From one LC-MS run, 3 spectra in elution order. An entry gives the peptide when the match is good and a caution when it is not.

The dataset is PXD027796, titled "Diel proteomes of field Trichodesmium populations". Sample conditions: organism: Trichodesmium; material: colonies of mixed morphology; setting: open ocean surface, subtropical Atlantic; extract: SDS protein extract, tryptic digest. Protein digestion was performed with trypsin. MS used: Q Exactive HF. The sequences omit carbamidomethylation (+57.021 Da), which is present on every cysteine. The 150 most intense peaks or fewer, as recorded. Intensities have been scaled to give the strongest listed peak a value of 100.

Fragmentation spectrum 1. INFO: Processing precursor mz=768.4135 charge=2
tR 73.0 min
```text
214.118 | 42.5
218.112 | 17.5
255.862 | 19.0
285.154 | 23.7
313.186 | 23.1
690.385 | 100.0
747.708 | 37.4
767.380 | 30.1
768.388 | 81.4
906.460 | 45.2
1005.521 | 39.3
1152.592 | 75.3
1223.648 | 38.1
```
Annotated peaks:
y6 690.385
y8 +TN[+0.9840] 906.460
y9 +V 1005.521
y10 +F 1152.592
y11 +A 1223.648
b3 +AAA 214.118
b4 +V 313.186
Candidate peptides: {"AAAVAFVTN[+0.9840]TASQRK": "90%"}
Calculated mass: 1534.8104 Da; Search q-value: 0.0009; Stretches of unproven order: T8-N9, T10-K15

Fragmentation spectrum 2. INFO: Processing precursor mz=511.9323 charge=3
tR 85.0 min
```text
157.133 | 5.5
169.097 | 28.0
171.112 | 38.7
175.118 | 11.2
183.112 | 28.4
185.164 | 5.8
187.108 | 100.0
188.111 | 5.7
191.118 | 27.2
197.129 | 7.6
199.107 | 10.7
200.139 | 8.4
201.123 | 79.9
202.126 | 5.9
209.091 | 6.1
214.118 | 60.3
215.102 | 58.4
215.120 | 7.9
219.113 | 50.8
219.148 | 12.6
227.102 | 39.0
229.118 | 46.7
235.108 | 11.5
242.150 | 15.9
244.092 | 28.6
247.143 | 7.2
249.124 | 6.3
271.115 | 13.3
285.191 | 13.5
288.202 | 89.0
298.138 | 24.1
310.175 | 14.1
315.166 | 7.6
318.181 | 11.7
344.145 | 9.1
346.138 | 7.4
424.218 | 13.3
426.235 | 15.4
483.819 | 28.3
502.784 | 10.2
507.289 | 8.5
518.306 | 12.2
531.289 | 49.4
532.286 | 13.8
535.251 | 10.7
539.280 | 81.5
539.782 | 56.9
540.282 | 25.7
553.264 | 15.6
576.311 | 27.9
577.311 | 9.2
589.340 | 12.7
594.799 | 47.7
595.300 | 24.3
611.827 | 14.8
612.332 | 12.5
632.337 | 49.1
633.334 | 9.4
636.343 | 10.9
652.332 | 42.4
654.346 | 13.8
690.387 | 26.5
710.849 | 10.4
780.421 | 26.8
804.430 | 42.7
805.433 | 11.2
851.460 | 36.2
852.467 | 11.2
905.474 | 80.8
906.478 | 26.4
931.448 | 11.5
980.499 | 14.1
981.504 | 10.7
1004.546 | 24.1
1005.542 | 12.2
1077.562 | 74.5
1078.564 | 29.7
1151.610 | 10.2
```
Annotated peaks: nothing assigned
Candidate peptides: none found

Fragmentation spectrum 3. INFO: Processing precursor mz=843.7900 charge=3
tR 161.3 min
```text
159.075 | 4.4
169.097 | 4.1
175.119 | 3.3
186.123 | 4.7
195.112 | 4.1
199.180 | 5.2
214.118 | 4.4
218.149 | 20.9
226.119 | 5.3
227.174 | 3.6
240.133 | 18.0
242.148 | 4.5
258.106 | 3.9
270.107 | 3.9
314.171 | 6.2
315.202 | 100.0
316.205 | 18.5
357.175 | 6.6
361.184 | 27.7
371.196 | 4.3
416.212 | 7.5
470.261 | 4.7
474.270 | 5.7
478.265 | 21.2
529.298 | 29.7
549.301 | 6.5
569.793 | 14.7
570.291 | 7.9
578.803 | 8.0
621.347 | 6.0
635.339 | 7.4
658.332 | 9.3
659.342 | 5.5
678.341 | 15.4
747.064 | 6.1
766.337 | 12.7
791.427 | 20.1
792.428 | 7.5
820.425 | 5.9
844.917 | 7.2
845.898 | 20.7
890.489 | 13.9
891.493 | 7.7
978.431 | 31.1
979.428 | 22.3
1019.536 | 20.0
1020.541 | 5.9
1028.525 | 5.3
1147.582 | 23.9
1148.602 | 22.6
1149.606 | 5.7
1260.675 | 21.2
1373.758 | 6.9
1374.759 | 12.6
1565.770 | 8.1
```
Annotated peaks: nothing assigned
Candidate peptides: none found